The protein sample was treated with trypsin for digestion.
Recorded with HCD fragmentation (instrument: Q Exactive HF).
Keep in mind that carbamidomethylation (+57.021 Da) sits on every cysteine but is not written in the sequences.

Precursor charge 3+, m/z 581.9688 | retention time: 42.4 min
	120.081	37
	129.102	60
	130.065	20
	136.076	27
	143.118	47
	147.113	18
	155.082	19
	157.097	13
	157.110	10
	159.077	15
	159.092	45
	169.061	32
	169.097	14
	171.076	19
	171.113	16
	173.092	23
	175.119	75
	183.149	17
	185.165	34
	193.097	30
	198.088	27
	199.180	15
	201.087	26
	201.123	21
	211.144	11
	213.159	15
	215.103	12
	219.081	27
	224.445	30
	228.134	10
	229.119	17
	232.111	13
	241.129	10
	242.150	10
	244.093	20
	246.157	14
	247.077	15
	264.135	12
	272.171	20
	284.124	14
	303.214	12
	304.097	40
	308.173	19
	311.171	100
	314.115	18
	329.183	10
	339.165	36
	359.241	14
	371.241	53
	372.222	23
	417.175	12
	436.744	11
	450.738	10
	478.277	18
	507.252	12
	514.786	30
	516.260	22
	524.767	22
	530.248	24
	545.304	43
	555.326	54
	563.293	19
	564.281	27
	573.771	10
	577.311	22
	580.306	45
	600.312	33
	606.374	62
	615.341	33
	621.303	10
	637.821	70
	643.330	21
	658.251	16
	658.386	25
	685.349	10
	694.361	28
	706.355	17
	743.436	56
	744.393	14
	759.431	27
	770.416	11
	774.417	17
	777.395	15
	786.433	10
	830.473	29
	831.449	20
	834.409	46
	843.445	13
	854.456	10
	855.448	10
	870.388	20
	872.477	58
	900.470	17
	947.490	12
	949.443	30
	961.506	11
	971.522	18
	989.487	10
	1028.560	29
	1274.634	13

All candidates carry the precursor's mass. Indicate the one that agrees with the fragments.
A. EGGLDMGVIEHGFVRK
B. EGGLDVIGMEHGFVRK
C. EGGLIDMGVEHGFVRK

Option C. Count of matched b and y ions: 9 for A, 9 for B and 14 for C.

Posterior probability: 0.99
Assignments:
y1: 147.113
y2: 303.214
y5: 606.374
y6: 743.436
y6(2+): 372.222
y7: 872.477
y7(2+): 436.744
y9: 1028.560
y9(2+): 514.786
y10(2+): 580.306
y11: 1274.634
y11(2+): 637.821
y12(2+): 694.361
b3: 244.093
y1-18: 129.102
y7-18: 854.456
y7-17: 855.448
y12-18(2+): 685.349
y14-18(2+): 770.416
b2-18: 169.061
b4-18: 339.165
a2: 159.077
internal GGL: 228.134
internal DMG: 304.097
immonium F: 120.081
Likely interfering peptide: EAMATLGEALR/2 at m/z 581.30, with y1 175.119, b2 201.087, y3 359.241, y5 545.304, y6 658.386, y8 830.473